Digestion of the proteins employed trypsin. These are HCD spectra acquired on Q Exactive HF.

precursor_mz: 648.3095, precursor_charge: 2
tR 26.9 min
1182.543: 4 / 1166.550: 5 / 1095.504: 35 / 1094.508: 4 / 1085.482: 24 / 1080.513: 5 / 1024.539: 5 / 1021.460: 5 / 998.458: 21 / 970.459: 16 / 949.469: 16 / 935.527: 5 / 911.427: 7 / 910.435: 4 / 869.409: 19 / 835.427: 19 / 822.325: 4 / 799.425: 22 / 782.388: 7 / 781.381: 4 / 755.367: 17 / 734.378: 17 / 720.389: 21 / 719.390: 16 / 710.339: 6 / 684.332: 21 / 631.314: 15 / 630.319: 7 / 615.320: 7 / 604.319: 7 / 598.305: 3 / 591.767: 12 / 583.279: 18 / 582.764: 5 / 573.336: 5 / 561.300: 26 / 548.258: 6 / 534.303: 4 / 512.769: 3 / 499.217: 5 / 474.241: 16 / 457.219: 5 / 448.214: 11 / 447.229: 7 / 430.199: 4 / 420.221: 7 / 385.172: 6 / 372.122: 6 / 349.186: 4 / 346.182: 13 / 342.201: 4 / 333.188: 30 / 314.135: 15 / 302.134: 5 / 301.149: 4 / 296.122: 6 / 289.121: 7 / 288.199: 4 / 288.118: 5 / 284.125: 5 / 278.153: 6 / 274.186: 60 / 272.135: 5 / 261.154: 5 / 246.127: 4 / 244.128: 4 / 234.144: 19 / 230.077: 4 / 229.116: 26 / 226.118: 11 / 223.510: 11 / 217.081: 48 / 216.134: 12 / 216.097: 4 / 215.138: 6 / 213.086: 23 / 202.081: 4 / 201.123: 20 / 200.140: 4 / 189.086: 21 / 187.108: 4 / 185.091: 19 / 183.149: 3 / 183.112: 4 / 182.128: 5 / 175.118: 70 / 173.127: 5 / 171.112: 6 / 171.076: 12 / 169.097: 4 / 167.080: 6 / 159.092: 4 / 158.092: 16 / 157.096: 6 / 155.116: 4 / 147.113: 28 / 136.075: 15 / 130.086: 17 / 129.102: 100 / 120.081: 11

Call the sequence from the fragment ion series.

For the precursor at m/z 648.3095 in charge state 2+, the neutral mass is 1294.604 Da.

Take water plus a proton (19.018) as the start and read the y series from the C-terminus:
y1 175.118: +156.100 = R
y3 349.186: +174.068 = perhaps S + S
y4 420.221: +71.035 = A
y5 583.279: +163.058 = Y
y6 684.332: +101.053 = T
y7 755.367: +71.035 = A
y8 869.409: +114.042 = N
y9 970.459: +101.050 = T
y10 1085.482: +115.023 = D
y11 1182.543: +97.061 = P
Final y -> MH+: 113.07 = L/I

The steps fix LPDTNATYA[174.068]R, where a mass stands for residues that they leave open. L stands for leucine or isoleucine, which have the same mass.

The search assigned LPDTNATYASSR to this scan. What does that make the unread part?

The gap of 174.068 is SS, calculated 174.064.
The whole peptide comes to 1294.615 Da, against 1294.604 measured.

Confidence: 99%
Assignments: 175.12 = y1, 349.19 = y3, 420.22 = y4, 583.28 = y5, 684.33 = y6, 755.37 = y7, 869.41 = y8, 970.46 = y9, 1085.48 = y10, 1182.54 = y11, 591.77 = y11 2+, 158.09 = y1-NH3, 582.76 = y11-H2O 2+, 183.15 = a2, 296.12 = PDT-H2O internal, 314.14 = PDT internal, 499.22 = PDTNA internal, 136.08 = Imm-Y